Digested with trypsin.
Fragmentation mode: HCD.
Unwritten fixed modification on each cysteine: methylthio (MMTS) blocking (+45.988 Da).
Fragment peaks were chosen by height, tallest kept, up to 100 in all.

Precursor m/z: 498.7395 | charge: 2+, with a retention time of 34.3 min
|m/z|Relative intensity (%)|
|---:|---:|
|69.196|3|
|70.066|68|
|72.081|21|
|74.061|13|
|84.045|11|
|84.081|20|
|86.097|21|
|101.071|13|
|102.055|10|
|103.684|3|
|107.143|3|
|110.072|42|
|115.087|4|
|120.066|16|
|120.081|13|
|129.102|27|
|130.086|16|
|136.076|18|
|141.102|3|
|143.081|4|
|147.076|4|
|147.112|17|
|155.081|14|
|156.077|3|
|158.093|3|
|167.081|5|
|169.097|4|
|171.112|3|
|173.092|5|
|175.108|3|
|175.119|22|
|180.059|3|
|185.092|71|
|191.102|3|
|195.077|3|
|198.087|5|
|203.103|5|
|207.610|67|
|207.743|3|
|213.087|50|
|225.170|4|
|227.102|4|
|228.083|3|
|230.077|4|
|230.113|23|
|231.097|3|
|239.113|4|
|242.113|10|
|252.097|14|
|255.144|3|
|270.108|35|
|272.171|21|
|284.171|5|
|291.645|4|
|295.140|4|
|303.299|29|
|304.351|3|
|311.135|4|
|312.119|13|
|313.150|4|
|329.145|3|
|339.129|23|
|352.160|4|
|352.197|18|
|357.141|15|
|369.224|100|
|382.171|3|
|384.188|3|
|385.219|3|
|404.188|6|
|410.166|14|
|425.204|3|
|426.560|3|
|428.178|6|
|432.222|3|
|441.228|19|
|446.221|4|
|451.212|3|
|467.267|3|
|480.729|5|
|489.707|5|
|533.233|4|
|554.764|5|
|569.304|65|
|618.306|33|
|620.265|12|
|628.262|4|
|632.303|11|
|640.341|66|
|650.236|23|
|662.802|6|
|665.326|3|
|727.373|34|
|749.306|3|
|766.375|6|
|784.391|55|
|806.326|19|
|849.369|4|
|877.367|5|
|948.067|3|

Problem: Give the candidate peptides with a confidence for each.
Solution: DPGSAAEPPR
Estimated probability: 0.99
Close rivals: none in contention

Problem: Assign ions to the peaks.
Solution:
70.066	imm P
84.045	imm E-18
102.055	imm E
115.087	internal AA-28
143.081	internal AA
155.081	internal PG
158.093	y1-17
175.119	y1
185.092	a2
195.077	b2-18
213.087	b2
227.102	internal EP
230.113	internal SAA
242.113	a3
252.097	b3-18
255.144	y2-17
270.108	b3
272.171	y2
313.150	internal PGSA
329.145	a4
339.129	b4-18
352.197	y3-17
357.141	b4
369.224	y3
384.188	y8-17^2
410.166	b5-18
428.178	b5
432.222	y9-18^2
441.228	y9^2
569.304	y5
628.262	b7
640.341	y6
727.373	y7
784.391	y8

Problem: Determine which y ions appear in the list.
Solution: y1, y2, y3, y5, y6, y7, y8 and y9.

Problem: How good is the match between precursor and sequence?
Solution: The calculated m/z is 498.7409, so the error is -2.8 ppm.

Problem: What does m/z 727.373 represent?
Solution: mz=727.373; ion=y7; description=the last 7 residues (SAAEPPR), charge 1+